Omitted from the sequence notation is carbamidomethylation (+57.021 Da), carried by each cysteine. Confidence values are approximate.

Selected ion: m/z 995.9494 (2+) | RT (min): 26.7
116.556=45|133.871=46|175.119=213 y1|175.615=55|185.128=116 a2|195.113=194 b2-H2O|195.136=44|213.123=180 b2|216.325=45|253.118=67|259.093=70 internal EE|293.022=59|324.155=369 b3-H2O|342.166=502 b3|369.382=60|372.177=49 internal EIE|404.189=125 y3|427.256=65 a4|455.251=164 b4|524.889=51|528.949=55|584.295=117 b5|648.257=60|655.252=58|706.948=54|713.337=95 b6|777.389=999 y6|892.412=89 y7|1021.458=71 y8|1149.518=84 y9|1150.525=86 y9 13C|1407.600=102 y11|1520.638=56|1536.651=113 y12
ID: [Delta:H(2)C(2)]-VSEIEEEQEDPYLNDR (90%)
Precursor error: +2.0 ppm | Backbone bonds with an ion: 11 of 15 | Order not shown by the fragments: V1-S2, P11-L13, N14-D15

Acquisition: Peptides were produced with trypsin as the protease. The instrument used was Q Exactive.